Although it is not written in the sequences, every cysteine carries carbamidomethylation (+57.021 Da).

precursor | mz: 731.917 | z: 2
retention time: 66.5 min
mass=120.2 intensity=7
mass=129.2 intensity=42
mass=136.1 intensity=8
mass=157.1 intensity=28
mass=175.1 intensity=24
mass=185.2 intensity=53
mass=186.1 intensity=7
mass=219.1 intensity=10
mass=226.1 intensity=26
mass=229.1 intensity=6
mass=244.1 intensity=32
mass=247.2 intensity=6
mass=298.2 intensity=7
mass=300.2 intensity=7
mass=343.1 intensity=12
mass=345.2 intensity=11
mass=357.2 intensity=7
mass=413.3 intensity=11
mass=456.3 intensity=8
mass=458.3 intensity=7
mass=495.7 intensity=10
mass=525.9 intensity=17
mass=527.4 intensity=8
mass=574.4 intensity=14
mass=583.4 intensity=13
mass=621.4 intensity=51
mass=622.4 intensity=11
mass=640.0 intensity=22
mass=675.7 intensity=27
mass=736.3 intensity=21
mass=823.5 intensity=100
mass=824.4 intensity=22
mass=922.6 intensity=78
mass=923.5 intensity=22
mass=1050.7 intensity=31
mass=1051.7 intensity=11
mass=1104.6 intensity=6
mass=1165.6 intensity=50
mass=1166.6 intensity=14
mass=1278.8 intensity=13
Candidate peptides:
- IAIDKVSDYLAVR | 99%
PTMs: none | Calculated mass: 1461.8191 Da | Explained intensity: 76% | Backbone bonds with an ion: 11 of 12 | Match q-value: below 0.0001 | Protein match: Glycine--tRNA ligase (glyS, A0R0R9) | Position in protein: 445-457 | Taxon: Mycolicibacterium smegmatis | Residues whose order the peaks leave open: A11-V12
What each peak is: 136.1: imm. Y; 157.1: y(1)-H2O or a(2); 175.1: y(1); 185.2: b(2); 298.2: b(3); 345.2: y(3); 413.3: b(4); 458.3: y(4); 525.9: y(9)++; 574.4: y(10)-H2O++; 583.4: y(10)++; 621.4: y(5); 640.0: y(11)++; 675.7: y(12)++; 736.3: y(6); 823.5: y(7); 824.4: y(7) M+1; 922.6: y(8); 923.5: y(8) M+1; 1050.7: y(9); 1051.7: y(9) M+1; 1165.6: y(10); 1166.6: y(10) M+1; 1278.8: y(11)

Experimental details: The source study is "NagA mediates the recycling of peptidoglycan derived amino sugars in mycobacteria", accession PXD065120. The sample is from Mycolicibacterium smegmatis. The sample: material: whole cells; medium: Middlebrook 7H9; time: mid-exponential phase (OD600 0.8); genotype: wild type. The enzyme used for digestion was trypsin. Run on Orbitrap Fusion. Fragment masses are of low resolution, good to about 0.5 m/z.